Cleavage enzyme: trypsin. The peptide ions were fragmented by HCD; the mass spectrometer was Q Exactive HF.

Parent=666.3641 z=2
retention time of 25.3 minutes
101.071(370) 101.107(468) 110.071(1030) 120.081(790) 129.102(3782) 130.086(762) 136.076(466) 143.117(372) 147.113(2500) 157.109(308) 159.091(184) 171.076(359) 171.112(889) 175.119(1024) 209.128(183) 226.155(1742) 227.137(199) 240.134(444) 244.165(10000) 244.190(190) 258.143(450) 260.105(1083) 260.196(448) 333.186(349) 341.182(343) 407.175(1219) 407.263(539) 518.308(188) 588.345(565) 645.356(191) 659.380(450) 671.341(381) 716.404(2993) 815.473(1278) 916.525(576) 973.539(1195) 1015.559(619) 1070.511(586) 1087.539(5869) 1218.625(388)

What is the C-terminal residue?
That is arginine (R).

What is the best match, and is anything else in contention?
  IGSTGTVGAAALGTR 0.90

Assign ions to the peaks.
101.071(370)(?) 101.107(468)(?) 110.071(1030)(?) 120.081(790)(?) 129.102(3782)(?) 130.086(762)(?) 136.076(466)(?) 143.117(372)(a2) 147.113(2500)(?) 157.109(308)(y1-H2O) 159.091(184)(?) 171.076(359)(?) 171.112(889)(b2) 175.119(1024)(y1) 209.128(183)(?) 226.155(1742)(?) 227.137(199)(?) 240.134(444)(b3-H2O) 244.165(10000)(?) 244.190(190)(?) 258.143(450)(b3) 260.105(1083)(?) 260.196(448)(?) 333.186(349)(y3) 341.182(343)(b4-H2O) 407.175(1219)(?) 407.263(539)(?) 518.308(188)(?) 588.345(565)(y6) 645.356(191)(?) 659.380(450)(y7) 671.341(381)(?) 716.404(2993)(y8) 815.473(1278)(y9) 916.525(576)(y10) 973.539(1195)(y11) 1015.559(619)(?) 1070.511(586)(?) 1087.539(5869)(?) 1218.625(388)(y14)

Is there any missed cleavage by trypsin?
There are none.

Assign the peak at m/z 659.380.
The peak at m/z 659.380 is the ion y7, which here means the last 7 residues (AAALGTR), charge 1+.

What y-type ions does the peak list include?
y1, y3, y6, y7, y8, y9, y10, y11 and y14.

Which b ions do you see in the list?
b2 and b3.